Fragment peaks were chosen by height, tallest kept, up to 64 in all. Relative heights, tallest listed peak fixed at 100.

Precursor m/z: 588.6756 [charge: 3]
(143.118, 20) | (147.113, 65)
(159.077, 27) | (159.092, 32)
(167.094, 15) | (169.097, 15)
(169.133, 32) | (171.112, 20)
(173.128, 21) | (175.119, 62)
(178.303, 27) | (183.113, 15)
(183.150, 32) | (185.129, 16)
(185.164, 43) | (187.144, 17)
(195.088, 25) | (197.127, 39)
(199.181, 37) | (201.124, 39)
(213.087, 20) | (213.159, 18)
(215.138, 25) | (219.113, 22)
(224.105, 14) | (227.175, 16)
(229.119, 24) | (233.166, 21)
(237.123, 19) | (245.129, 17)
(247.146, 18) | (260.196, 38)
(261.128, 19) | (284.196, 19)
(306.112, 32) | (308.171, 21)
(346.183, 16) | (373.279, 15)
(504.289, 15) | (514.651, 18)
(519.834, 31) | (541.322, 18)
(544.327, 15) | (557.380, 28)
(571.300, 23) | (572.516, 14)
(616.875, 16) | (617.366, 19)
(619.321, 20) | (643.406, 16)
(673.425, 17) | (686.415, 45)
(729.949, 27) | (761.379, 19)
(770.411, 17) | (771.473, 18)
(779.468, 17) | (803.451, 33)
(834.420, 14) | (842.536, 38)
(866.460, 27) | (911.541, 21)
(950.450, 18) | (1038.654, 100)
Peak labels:
y1 147.113
y2 260.196
y3 373.279
y3^2 187.144
y8 842.536
y10 1038.654
y10^2 519.834
y12^2 616.875
y13^2 673.425
y14^2 729.949
b2 159.077
b3 306.112
b6-H2O 571.300
LLG internal 284.196
LGH internal 308.171
Putative peptide: GTM(+15.99)LLGHPVADLAVILK [0.99]
Molecular formula: C80H138N20O22S | Theoretical neutral mass: 1763.0015 Da | Mass error: +1.9 ppm | Matched intensity: 30% | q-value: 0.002 | Precursor neutral mass: 1763.005 Da | Order taken from the database: G1-T2, G6-H7, P8-V9, A10-V14

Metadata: Digest: trypsin. Mass spectrometer used: Orbitrap Fusion Lumos.